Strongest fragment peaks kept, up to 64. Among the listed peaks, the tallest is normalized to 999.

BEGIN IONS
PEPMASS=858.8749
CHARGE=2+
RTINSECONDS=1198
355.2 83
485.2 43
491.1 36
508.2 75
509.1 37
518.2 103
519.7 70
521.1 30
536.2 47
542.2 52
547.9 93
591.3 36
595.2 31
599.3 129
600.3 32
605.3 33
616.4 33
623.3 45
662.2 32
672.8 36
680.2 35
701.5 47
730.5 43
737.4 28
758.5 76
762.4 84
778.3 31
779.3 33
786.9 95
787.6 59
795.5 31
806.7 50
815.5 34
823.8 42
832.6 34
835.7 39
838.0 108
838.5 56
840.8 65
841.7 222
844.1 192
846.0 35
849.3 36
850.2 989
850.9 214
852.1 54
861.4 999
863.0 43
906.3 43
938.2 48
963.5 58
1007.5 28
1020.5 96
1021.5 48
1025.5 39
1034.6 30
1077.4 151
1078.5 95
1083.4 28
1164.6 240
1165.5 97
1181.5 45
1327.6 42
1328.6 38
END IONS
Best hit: SGGGGGYSGGGGSYGGGGGRR (0.99)
PTMs: none
Molecular formula: C67H101N27O27
Theoretical neutral mass: 1715.7360 Da
Precursor mass error: -0.5 ppm
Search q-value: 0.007
Measured neutral mass: 1715.735 Da
Order not fixed by the main ion series: G11-S13, G15-R21
Fragment annotation: 616.4 [y7], 779.3 [y8 +Y], 547.9 [y13²⁺], 1181.5 [y14 +S], 591.3 [y14²⁺], 672.8 [y15²⁺ +Y], 786.9 [y19²⁺], 815.5 [y20²⁺ +G], 536.2 [b7], 623.3 [b8 +S], 680.2 [b9 +G], 737.4 [b10 +G], 485.2 [y5-NH3], 542.2 [y6-NH3], 599.3 [y7-NH3], 762.4 [y8-NH3], 906.3 [y10-NH3], 963.5 [y11-NH3], 1020.5 [y12-NH3], 1077.4 [y13-NH3], 1164.6 [y14-NH3], 1327.6 [y15-NH3], 355.2 [b6-H2O], 518.2 [b7-H2O], 605.3 [b8-H2O], 662.2 [b9-H2O], 1083.4 [b14-H2O], 508.2 [a7], 595.2 [a8], 850.2 [p-H2O²⁺], 600.3 [y7-NH3 iso1], 1021.5 [y12-NH3 iso1], 1078.5 [y13-NH3 iso1], 1165.5 [y14-NH3 iso1], 1328.6 [y15-NH3 iso1]

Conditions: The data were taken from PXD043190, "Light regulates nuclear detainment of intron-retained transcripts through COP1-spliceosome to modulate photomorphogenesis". This sample is of Arabidopsis thaliana origin. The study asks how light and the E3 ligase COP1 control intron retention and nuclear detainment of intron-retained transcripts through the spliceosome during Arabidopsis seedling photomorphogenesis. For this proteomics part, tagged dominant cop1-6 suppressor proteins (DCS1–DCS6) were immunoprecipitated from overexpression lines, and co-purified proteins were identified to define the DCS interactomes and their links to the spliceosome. Experimental condition: genotype: DCS5 overexpression (YFP tag); treatment: immunoprecipitation bait DCS5 (YFP tag). Proteins were cut into peptides with trypsin. For these measurements the instrument was Orbitrap Fusion and fragmentation was done by HCD. Expect fragment mass errors of up to 0.5 m/z.